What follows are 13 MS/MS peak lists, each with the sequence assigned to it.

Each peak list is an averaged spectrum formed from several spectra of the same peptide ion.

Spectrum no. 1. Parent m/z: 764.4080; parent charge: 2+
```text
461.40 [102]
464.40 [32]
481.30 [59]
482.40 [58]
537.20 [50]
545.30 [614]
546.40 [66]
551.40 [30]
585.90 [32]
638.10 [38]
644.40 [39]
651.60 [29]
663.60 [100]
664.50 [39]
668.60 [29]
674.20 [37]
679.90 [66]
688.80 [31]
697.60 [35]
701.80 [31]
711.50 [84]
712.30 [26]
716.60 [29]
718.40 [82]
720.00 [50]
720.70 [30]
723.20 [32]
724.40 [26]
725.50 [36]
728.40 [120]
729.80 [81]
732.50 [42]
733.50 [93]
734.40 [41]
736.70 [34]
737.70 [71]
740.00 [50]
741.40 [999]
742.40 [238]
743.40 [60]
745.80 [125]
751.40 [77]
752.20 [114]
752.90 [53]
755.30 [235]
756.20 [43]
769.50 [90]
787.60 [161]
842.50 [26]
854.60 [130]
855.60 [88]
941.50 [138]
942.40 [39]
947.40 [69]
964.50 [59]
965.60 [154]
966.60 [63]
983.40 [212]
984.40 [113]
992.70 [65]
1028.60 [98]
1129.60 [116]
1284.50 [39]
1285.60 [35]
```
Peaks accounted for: 545.30 y_5, 546.40 y_5 13C, 644.40 y_6, 663.60 y_13-H2O++, 741.40 y_7, 742.40 y_7 13C, 755.30 precursor-H2O++, 769.50 b_8-H2O, 854.60 y_8, 855.60 y_8 13C, 941.50 y_9, 942.40 y_9 13C, 965.60 b_10-H2O, 966.60 b_10-H2O 13C, 1028.60 y_10, 1129.60 y_11
Ranking:
1. SPTLTSSLPVPGM(ox)PK, probability 99%
Molecular formula: C67H114N16O22S | Explained intensity: 53%

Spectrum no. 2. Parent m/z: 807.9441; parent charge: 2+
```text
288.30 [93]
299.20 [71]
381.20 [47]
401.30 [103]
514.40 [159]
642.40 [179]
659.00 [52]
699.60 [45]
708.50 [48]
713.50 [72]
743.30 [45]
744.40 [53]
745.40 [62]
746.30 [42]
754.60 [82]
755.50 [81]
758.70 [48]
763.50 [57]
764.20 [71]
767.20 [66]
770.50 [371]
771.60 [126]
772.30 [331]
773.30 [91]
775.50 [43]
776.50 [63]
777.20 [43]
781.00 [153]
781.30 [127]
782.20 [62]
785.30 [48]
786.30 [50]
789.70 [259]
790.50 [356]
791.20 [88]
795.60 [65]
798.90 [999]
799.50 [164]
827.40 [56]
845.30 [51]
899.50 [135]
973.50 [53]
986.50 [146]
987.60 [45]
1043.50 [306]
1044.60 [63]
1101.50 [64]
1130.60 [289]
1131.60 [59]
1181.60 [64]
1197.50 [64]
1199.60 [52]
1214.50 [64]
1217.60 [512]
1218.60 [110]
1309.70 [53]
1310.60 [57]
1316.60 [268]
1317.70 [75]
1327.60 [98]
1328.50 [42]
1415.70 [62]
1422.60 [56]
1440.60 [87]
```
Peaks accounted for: 288.30 y_2, 299.20 b_3, 381.20 b_4-NH3, 401.30 y_3, 514.40 y_4, 642.40 y_5, 659.00 y_13++, 708.50 y_14++, 713.50 y_6, 770.50 y_7, 771.60 y_7 13C, 798.90 precursor-H2O++, 827.40 b_9-H2O, 845.30 b_9, 899.50 y_8, 973.50 b_11, 986.50 y_9, 987.60 y_9 13C, 1043.50 y_10, 1044.60 y_10 13C, 1101.50 b_12, 1130.60 y_11, 1131.60 y_11 13C, 1197.50 b_13-NH3, 1199.60 y_12-H2O, 1214.50 b_13, 1217.60 y_12, 1218.60 y_12 13C, 1309.70 b_14-H2O, 1310.60 b_14-NH3, 1316.60 y_13, 1317.70 y_13 13C, 1327.60 b_14, 1328.50 b_14 13C, 1415.70 y_14, 1440.60 b_15
Ranking:
1. QAVVSSGSEGAQLLLR, probability 99%
Molecular formula: C68H119N21O24 | Explained intensity: 65%

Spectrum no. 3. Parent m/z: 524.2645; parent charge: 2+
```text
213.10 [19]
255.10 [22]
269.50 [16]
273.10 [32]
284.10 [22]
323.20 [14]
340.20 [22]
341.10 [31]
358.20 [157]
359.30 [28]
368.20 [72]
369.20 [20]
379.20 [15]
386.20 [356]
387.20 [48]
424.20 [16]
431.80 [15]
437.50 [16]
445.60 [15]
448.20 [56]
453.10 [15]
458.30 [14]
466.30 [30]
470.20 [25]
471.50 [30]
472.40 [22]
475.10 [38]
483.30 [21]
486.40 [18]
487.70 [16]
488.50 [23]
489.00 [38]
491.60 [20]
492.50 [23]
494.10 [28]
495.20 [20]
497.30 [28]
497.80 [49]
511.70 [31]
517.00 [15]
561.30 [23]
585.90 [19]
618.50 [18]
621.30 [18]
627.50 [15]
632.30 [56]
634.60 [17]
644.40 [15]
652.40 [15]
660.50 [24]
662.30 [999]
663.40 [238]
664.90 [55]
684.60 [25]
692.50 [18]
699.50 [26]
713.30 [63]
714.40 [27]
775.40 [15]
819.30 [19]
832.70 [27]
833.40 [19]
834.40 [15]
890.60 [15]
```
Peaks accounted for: 255.10 b_4-H2O, 273.10 b_4, 358.20 a_5, 368.20 b_5-H2O, 369.20 b_5-H2O 13C, 386.20 b_5, 387.20 b_5 13C, 483.30 b_6, 494.10 y_4, 662.30 y_6, 663.40 y_6 13C
Ranking:
1. SGAGIPADGFR, probability 99%
Molecular formula: C45H70N14O15 | Explained intensity: 61%

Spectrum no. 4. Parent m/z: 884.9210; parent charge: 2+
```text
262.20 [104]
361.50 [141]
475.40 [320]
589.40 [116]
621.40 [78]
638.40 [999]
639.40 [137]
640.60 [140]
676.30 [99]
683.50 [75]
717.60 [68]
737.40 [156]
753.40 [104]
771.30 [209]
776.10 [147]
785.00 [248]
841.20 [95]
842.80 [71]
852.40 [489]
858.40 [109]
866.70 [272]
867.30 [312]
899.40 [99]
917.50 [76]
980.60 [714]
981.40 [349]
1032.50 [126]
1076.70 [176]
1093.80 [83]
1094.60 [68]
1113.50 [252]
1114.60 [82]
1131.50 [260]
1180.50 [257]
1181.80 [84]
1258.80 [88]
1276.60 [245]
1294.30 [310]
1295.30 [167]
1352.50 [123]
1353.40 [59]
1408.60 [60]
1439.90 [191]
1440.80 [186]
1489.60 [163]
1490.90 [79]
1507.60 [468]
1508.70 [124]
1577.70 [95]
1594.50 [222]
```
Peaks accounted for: 262.20 y_2, 475.40 y_4, 589.40 b_6, 621.40 y_5-NH3, 638.40 y_5, 639.40 y_5 13C, 676.30 b_7, 737.40 y_6, 771.30 b_8-H2O, 785.00 y_14++, 852.40 y_7, 899.40 b_9-H2O, 917.50 b_9, 980.60 y_8, 981.40 y_8 13C, 1032.50 b_10, 1113.50 b_11-H2O, 1114.60 b_11-H2O 13C, 1131.50 b_11, 1180.50 y_10, 1276.60 b_12-H2O, 1294.30 b_12, 1295.30 b_12 13C, 1352.50 y_12, 1353.40 y_12 13C, 1408.60 b_13, 1439.90 y_13, 1440.80 y_13 13C, 1489.60 b_14-H2O, 1507.60 b_14, 1508.70 b_14 13C, 1577.70 b_15-NH3, 1594.50 b_15
Ranking:
1. SIESGDSIQDVYNVSR, probability 99%
Molecular formula: C73H117N21O30 | Explained intensity: 78%

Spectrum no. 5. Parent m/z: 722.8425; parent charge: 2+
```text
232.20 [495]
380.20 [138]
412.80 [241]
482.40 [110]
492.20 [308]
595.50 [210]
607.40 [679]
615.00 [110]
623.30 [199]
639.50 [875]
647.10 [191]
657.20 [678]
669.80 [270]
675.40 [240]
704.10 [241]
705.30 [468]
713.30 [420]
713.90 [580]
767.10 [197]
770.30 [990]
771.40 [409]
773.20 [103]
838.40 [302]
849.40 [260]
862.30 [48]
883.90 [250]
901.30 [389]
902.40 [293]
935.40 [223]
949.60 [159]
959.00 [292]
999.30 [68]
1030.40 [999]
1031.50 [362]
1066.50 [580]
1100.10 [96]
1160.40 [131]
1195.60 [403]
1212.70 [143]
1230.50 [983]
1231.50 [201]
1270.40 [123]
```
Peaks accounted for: 232.20 y_2, 492.20 y_4, 607.40 y_5, 657.20 b_6-H2O or y_11-H2O++, 675.40 b_6, 713.90 precursor-H2O++, 770.30 y_6, 771.40 y_6 13C, 838.40 b_7, 901.30 y_7, 935.40 b_8-H2O, 1030.40 y_8, 1031.50 y_8 13C, 1066.50 b_9, 1195.60 b_10-H2O, 1230.50 y_10, 1231.50 y_10 13C, 1270.40 b_11
Ranking:
1. ITAEEMYDLFGR, probability 99%
Molecular formula: C64H97N15O21S | Explained intensity: 62%

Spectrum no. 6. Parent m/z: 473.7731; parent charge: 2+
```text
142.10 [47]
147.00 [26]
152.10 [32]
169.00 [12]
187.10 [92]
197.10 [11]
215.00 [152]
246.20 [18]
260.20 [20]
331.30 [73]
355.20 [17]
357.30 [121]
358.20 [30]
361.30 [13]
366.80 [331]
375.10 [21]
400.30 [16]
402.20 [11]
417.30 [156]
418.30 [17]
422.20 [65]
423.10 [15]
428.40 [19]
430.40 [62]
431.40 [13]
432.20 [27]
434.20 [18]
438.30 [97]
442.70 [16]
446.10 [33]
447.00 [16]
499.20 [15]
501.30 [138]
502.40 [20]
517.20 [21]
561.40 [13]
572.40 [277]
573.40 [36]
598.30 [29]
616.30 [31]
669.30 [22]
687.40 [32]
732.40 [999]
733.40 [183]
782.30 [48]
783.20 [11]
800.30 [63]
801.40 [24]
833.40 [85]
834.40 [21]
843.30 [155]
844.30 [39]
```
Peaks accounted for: 147.00 y_1, 187.10 a_2, 215.00 b_2, 331.30 y_3, 357.30 b_3-H2O, 358.20 b_3-H2O 13C, 366.80 y_7++, 375.10 b_3, 417.30 y_8++, 430.40 y_4, 431.40 y_4 13C, 446.10 b_4, 501.30 y_5, 502.40 y_5 13C, 517.20 b_5, 572.40 y_6, 573.40 y_6 13C, 598.30 b_6-H2O, 616.30 b_6, 669.30 b_7-H2O, 687.40 b_7, 732.40 y_7, 733.40 y_7 13C, 782.30 b_8-H2O, 783.20 b_8-H2O 13C, 800.30 b_8, 801.40 b_8 13C, 833.40 y_8, 834.40 y_8 13C
Ranking:
1. LTC(cam)AAVAIK, probability 99%
Molecular formula: C41H75N11O12S | Explained intensity: 82%

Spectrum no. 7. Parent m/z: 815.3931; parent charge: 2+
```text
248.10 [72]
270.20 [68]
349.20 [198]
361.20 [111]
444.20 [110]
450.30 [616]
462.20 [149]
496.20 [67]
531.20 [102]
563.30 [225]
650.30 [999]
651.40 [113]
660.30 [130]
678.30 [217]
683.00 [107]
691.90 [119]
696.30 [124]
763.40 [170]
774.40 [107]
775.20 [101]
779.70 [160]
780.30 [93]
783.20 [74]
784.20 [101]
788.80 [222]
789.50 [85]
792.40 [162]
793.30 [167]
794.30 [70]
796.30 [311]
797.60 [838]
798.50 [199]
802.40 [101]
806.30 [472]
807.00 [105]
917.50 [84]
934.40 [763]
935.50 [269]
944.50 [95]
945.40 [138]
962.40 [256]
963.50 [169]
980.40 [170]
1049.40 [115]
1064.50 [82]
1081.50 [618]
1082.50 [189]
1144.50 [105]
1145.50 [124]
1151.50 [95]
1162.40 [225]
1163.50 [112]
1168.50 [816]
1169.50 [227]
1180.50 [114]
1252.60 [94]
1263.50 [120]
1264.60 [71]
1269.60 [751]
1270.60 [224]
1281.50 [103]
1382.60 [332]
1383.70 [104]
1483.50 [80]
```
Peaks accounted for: 248.10 b_2, 349.20 y_3, 361.20 b_3, 444.20 b_4-H2O, 450.30 y_4, 462.20 b_4, 531.20 b_5-H2O, 563.30 y_5, 650.30 y_6, 651.40 y_6 13C, 678.30 b_6-H2O, 683.00 y_13-H2O++, 691.90 y_13++, 696.30 b_6, 763.40 y_7, 792.40 b_7-H2O, 793.30 b_7-NH3, 794.30 b_7-NH3 13C, 802.40 y_8-H2O, 806.30 precursor-H2O++, 934.40 y_9, 935.50 y_9 13C, 962.40 b_9-H2O, 963.50 b_9-H2O 13C, 980.40 b_9, 1049.40 b_10-H2O, 1064.50 y_10-NH3, 1081.50 y_10, 1082.50 y_10 13C, 1151.50 y_11-NH3, 1168.50 y_11, 1169.50 y_11 13C, 1180.50 b_11, 1252.60 y_12-NH3, 1263.50 b_12-H2O, 1269.60 y_12, 1270.60 y_12 13C, 1281.50 b_12, 1382.60 y_13, 1383.70 y_13 13C, 1483.50 b_14
Ranking:
1. SC(cam)LTSFNGLSITSDK, probability 99%
Molecular formula: C68H112N18O26S | Explained intensity: 74%

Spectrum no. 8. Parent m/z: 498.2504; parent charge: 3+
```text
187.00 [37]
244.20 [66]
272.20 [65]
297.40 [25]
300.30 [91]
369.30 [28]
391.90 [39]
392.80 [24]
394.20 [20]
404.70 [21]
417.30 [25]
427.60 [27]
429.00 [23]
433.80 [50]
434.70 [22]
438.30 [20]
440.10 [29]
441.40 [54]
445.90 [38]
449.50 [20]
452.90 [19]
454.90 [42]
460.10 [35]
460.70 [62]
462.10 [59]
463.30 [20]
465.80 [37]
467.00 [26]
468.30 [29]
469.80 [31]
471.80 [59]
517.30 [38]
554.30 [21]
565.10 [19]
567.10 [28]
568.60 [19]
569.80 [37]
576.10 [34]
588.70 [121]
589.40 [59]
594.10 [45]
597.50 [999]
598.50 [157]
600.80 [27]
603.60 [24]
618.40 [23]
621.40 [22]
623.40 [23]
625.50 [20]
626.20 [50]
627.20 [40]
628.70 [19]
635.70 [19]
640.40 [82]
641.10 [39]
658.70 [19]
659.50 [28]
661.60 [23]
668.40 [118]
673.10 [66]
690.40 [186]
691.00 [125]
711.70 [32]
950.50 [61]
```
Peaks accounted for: 244.20 y_2, 300.30 b_2, 517.30 y_10++, 588.70 y_11-H2O++ or y_11-NH3++, 597.50 y_11++, 625.50 b_11++, 640.40 y_6, 690.40 y_12++, 950.50 b_8
Ranking:
1. LWC(cam)NAHAPEAVPK, probability 99%
Molecular formula: C67H101N19O18S | Explained intensity: 44%

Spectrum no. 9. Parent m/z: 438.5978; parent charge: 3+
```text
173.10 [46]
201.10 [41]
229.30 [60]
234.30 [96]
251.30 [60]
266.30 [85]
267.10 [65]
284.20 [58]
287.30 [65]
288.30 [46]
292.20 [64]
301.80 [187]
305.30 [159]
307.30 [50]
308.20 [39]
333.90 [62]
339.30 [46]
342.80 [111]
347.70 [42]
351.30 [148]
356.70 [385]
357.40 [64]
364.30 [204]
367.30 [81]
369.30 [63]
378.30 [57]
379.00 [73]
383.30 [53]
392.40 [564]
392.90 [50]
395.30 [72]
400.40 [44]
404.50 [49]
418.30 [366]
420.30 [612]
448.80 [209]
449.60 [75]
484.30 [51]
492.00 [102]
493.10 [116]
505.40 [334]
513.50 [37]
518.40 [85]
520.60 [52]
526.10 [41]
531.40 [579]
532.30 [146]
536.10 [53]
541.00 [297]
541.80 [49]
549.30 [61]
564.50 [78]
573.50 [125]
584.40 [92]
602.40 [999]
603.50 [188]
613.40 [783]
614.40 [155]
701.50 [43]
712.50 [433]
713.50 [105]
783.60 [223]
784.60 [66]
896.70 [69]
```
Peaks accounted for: 234.30 y_2, 266.30 y_5++, 287.30 y_3-H2O, 301.80 y_6++, 305.30 y_3, 307.30 b_5++, 351.30 y_7++ or b_3-H2O, 356.70 b_6++, 369.30 b_3, 392.40 b_7++, 400.40 y_4-H2O, 418.30 y_4, 448.80 b_8++, 484.30 b_4, 505.40 b_9++, 513.50 y_5-H2O, 531.40 y_5, 532.30 y_5 13C, 541.00 b_10++, 584.40 b_11++, 602.40 y_6, 603.50 y_6 13C, 613.40 b_5, 614.40 b_5 13C, 701.50 y_7, 712.50 b_6, 713.50 b_6 13C, 783.60 b_7, 784.60 b_7 13C, 896.70 b_8
Ranking:
1. RIVDEVAIIASK, probability 99%
Molecular formula: C58H104N16O18 | Explained intensity: 71%

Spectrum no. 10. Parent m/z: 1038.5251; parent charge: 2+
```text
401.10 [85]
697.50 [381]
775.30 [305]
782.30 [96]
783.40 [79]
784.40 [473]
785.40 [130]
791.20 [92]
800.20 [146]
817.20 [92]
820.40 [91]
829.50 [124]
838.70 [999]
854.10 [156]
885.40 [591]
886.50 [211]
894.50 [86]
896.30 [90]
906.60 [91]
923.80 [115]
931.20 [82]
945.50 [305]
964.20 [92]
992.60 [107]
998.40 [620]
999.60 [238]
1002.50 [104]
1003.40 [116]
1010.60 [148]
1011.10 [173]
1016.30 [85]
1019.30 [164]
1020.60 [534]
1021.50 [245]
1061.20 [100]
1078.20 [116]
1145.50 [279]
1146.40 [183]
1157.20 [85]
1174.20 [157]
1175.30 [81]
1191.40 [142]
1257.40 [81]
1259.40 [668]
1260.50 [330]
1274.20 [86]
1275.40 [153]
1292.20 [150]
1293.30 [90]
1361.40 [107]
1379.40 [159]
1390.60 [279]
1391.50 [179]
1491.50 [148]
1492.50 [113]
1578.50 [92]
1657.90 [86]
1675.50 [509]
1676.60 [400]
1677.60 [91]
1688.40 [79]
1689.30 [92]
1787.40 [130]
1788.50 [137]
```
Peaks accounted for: 401.10 b_4, 697.50 y_7, 784.40 y_8, 785.40 y_8 13C, 800.20 b_8-NH3, 817.20 b_8, 838.70 y_16++, 885.40 y_9, 886.50 y_9 13C, 923.80 y_18++, 931.20 b_9, 998.40 y_10, 999.60 y_10 13C, 1061.20 b_10-NH3, 1078.20 b_10, 1145.50 y_11, 1146.40 y_11 13C, 1174.20 b_11-NH3, 1175.30 b_11-NH3 13C, 1191.40 b_11, 1259.40 y_12, 1260.50 y_12 13C, 1275.40 b_12-NH3, 1292.20 b_12, 1293.30 b_12 13C, 1361.40 b_13-H2O, 1379.40 b_13, 1390.60 y_13, 1391.50 y_13 13C, 1491.50 y_14, 1492.50 y_14 13C, 1578.50 y_15, 1675.50 y_16, 1676.60 y_16 13C, 1688.40 b_16, 1689.30 b_16 13C
Ranking:
1. NDGNPSTMNFLTSPVIVAAK, probability 99%
Molecular formula: C90H146N24O30S | Explained intensity: 69%

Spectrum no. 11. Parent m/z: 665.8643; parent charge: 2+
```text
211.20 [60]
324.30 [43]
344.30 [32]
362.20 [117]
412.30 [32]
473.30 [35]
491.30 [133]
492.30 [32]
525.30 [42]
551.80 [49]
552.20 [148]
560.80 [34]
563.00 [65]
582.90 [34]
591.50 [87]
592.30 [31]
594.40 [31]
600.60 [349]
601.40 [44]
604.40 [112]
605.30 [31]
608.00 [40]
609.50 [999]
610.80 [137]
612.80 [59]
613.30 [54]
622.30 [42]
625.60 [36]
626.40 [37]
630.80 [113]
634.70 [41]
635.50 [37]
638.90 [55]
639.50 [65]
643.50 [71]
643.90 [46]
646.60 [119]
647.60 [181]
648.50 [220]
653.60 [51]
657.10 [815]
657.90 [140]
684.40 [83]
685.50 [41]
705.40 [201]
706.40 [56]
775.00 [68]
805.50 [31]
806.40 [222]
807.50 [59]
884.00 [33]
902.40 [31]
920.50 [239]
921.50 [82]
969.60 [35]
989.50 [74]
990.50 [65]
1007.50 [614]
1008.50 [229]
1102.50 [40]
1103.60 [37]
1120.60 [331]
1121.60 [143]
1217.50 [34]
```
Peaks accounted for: 211.20 b_2, 324.30 b_3, 362.20 y_4, 473.30 y_5-H2O, 491.30 y_5, 492.30 y_5 13C, 525.30 b_5, 560.80 y_11++, 600.60 y_12-H2O++, 604.40 y_6, 605.30 y_6 13C, 609.50 y_12++, 626.40 b_6, 657.10 precursor-H2O++, 705.40 y_7, 706.40 y_7 13C, 806.40 y_8, 807.50 y_8 13C, 902.40 y_9-H2O, 920.50 y_9, 921.50 y_9 13C, 969.60 b_9, 989.50 y_10-H2O, 1007.50 y_10, 1008.50 y_10 13C, 1102.50 y_11-H2O, 1120.60 y_11, 1121.60 y_11 13C
Ranking:
1. LPLSNTTIEGSAK, probability 99%
Molecular formula: C57H99N15O21 | Explained intensity: 68%

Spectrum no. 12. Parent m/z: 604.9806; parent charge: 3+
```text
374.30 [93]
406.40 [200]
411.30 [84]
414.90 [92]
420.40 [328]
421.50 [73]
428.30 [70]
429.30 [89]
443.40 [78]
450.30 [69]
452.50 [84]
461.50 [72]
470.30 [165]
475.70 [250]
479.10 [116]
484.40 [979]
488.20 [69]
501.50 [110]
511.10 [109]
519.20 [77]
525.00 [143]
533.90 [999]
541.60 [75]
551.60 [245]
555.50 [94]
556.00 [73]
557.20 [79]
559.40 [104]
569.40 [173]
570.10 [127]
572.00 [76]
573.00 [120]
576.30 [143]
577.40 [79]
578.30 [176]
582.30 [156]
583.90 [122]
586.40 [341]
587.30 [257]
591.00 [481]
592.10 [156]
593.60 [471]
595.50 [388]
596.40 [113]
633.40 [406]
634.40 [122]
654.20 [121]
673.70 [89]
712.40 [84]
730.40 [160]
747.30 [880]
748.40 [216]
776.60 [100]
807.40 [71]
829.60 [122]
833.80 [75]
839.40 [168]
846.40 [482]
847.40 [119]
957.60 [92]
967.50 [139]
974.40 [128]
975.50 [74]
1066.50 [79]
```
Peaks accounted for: 374.30 y_8++, 420.40 b_7++, 450.30 b_4, 484.40 b_8++, 519.20 y_5, 533.90 b_9++, 576.30 y_6, 591.00 b_10++, 633.40 y_7, 634.40 y_7 13C, 747.30 y_8, 748.40 y_8 13C, 776.60 b_15++, 807.40 y_15++, 839.40 b_7, 846.40 y_9, 847.40 y_9 13C, 967.50 b_8, 974.40 y_10, 975.50 y_10 13C, 1066.50 b_9
Ranking:
1. KAHLM(ox)EIQVNGGSVADK, probability 99%
Molecular formula: C76H129N23O26S | Explained intensity: 51%

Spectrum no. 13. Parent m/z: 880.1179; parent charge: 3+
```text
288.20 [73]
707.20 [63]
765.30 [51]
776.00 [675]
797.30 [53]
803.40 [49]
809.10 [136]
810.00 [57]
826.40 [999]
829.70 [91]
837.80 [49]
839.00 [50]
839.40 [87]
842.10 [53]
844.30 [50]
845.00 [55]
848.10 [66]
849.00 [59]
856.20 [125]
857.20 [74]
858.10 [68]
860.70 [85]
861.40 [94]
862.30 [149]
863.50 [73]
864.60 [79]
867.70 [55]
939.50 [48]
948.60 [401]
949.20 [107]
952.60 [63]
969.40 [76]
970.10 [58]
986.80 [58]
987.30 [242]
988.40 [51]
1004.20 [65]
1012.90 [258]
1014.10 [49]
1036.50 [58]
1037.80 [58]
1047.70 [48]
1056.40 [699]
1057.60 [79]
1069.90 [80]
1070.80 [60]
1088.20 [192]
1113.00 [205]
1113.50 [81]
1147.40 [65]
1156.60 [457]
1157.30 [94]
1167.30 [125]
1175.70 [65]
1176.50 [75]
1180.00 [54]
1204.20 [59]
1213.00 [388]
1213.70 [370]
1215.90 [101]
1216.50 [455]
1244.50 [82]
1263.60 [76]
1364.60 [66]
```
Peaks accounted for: 288.20 y_2, 776.00 y_14++, 809.10 y_22+++, 826.40 y_15++, 839.40 y_7, 856.20 b_8-H2O, 948.60 y_17++, 969.40 b_9-H2O, 987.30 b_9, 988.40 b_9 13C, 1012.90 y_18++ or b_19++, 1056.40 y_19++, 1088.20 b_10, 1113.00 y_20++, 1156.60 y_21++, 1213.00 y_22++
Ranking:
1. NVLSLSEMITPEDEGALSHLVDIR, probability 90%
Molecular formula: C113H188N30O40S | Explained intensity: 56%

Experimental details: The specimen is from Schizosaccharomyces pombe. Fragmentation method: CID. Low-resolution MS/MS; allow 0.5 m/z on fragment masses.